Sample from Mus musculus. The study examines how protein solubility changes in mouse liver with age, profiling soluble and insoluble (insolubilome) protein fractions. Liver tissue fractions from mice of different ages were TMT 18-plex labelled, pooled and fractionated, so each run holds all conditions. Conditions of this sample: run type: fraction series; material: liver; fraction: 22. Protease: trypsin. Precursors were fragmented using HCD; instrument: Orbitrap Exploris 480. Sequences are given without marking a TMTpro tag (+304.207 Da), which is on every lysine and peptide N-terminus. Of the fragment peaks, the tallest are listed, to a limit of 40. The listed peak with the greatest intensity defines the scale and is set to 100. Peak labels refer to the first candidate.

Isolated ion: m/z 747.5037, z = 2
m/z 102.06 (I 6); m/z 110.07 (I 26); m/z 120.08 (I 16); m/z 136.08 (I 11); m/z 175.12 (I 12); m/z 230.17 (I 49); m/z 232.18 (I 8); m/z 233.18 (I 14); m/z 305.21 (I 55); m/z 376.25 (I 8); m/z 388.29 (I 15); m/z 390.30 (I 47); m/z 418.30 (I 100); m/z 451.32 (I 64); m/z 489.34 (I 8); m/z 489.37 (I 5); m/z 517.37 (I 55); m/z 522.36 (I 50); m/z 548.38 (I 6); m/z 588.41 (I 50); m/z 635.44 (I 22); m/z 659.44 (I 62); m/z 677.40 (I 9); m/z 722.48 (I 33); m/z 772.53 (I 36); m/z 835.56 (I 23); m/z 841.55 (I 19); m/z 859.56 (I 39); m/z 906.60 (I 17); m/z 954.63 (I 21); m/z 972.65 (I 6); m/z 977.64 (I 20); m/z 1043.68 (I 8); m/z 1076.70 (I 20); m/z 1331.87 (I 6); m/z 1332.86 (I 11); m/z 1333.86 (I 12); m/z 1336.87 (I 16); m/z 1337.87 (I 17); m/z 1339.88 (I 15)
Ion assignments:
y1 451.32
y2 522.36
y3 635.44
y4 722.48
y5 835.56
y6 906.60
y7 977.64
y8 1076.70
b1 418.30
b2 517.37
b3 588.41
b4 659.44
b5 772.53
b6 859.56
b7 972.65
b8 1043.68
b6-H2O 841.55
b7-H2O 954.63
a1 390.30
a2 489.37
intact tag 305.21
Top candidate: IVAALSIAK
Chance of being right: 0.99
Modifications: only the fixed ones; Precursor mass error: +6.1 ppm; Cleavages seen: 8 of 8; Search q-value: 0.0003; Stretches of unproven order: none